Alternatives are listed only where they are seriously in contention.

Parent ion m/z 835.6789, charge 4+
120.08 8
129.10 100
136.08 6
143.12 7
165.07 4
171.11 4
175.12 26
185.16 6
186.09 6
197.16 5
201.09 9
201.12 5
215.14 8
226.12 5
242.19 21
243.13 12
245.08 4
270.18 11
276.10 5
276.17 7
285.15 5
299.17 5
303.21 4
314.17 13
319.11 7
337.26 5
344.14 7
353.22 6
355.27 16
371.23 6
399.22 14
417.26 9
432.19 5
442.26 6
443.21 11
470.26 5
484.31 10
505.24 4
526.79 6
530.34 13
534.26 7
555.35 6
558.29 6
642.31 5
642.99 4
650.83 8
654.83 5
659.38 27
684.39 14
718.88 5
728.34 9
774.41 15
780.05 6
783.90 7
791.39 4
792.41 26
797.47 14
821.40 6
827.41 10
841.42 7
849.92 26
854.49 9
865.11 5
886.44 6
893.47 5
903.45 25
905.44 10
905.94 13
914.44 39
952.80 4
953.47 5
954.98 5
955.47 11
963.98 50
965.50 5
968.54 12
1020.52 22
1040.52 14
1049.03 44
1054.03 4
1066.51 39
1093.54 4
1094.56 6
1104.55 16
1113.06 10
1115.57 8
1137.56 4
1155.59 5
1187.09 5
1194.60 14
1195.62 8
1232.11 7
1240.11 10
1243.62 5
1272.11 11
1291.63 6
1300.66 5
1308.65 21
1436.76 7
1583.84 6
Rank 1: LKLEAELGNM[Oxidation]QGLVEDFKNKYEDEINKR [0.99]
Mods: oxidation on M10; Elemental formula: C145H235N39O49S; Intensity explained: 78%
What each peak is: 120.08 immonium F | 136.08 immonium Y | 143.12 int LG-CO | 171.11 int LG | 175.12 y1 | 186.09 int QG | 201.09 int EA | 215.14 int LE-CO | 242.19 b2 | 243.13 int LE | 245.08 int ED | 270.18 int GLV | 276.10 int M[Oxidation]Q | 276.17 int FK | 285.15 int LGN | 299.17 int QGL | 303.21 y2 | 314.17 int LEA | 319.11 int GNM[Oxidation] | 337.26 b3-H2O | 344.14 int VED | 353.22 int KLE-H2O | 355.27 b3 | 371.23 int KLE | 399.22 int GLVE | 417.26 y3 | 432.19 int LGNM[Oxidation] | 442.26 int KLEA | 443.21 int LEAE | 484.31 b4 | 505.24 int DFKN | 530.34 y4 | 555.35 b5 | 558.29 b10++ | 642.31 b12-NH3++ | 642.99 y15+++ | 650.83 b12++ | 654.83 y10++ | 659.38 y5 | 684.39 b6 | 718.88 y11++ | 774.41 y6 | 783.90 y12-NH3++ | 791.39 y19+++ | 792.41 y12++ | 797.47 b7 | 841.42 y13-NH3++ | 849.92 y13++ | 854.49 b8 | 903.45 y7 | 905.44 y14-H2O++ | 905.94 y14-NH3++ | 914.44 y14++ | 952.80 y24+++ | 954.98 y15-H2O++ | 955.47 y15-NH3++ | 963.98 y15++ | 968.54 b9 | 1020.52 y16++ | 1040.52 y17-NH3++ | 1049.03 y17++ | 1066.51 y8 | 1104.55 y18-NH3++ | 1113.06 y18++ | 1115.57 b10 | 1194.60 y9 | 1240.11 y21-CH4SO++ | 1243.62 b11 | 1272.11 y21++ | 1291.63 y10-NH3 | 1300.66 b12 | 1308.65 y10 | 1436.76 y11

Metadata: The sample under study is from Homo sapiens. Sample conditions: clinical group: histologically normal; time: fetal; material: heart; extract: basic reversed-phase peptide fractionation; method: basic reversed-phase fractionation, LTQ Orbitrap Elite; fraction: 25. Digestion of the proteins employed trypsin. Spectra were acquired by HCD fragmentation.